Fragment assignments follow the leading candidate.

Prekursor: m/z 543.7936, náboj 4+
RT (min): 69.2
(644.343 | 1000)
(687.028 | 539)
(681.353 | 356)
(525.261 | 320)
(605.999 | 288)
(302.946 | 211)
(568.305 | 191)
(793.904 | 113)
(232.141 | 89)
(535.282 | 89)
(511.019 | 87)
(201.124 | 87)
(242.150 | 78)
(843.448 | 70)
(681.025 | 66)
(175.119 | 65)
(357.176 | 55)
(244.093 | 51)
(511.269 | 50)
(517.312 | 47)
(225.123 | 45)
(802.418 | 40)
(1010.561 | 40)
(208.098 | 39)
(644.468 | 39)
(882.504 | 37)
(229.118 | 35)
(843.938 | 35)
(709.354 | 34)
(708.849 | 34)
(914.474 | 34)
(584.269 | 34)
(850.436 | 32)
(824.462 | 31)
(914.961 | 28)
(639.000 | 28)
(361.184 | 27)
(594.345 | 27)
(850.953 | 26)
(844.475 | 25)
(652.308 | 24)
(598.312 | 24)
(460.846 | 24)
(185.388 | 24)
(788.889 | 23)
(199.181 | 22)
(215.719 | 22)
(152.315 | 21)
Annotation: 644.343 -> y17 3+, 687.028 -> y18 3+, 525.261 -> y9 2+, 605.999 -> y16 3+, 568.305 -> y15 3+, 793.904 -> y14-NH3 2+, 232.141 -> y2, 535.282 -> y14 3+, 201.124 -> internal DI-CO, 242.150 -> b2, 843.448 -> y15-NH3 2+, 175.119 -> y1, 357.176 -> b3, 244.093 -> internal QD, 225.123 -> b2-NH3, 802.418 -> y14 2+, 229.118 -> internal DI, 709.354 -> y12-NH3 2+ iso1, 708.849 -> y12-NH3 2+, 361.184 -> y3, 652.308 -> y11-NH3 2+
First choice: IQDIVGILRDFGAQREEGR
Estimated confidence: 99%
PTMs: none; Molecular formula: C93H154N30O30; Monoisotopic mass: 2171.1447 Da; Matched intensity: 70%; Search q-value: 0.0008; Source protein: 28S rRNA (cytosine(4447)-C(5))-methyltransferase (NOP2, P46087); Residues: 243-261; Taxon: Homo sapiens

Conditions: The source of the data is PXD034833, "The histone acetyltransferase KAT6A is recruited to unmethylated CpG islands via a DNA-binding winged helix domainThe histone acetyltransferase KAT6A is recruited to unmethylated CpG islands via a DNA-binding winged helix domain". The specimen is from Homo sapiens. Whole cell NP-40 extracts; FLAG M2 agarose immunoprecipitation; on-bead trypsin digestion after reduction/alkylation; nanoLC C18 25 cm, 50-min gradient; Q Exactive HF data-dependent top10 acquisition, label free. Recorded for this sample: strain: HEK293; material: cells; extract: FLAG immunoprecipitation. Enzymatic digestion was performed using trypsin. Tandem mass spectra were obtained on Q Exactive HF by means of HCD fragmentation.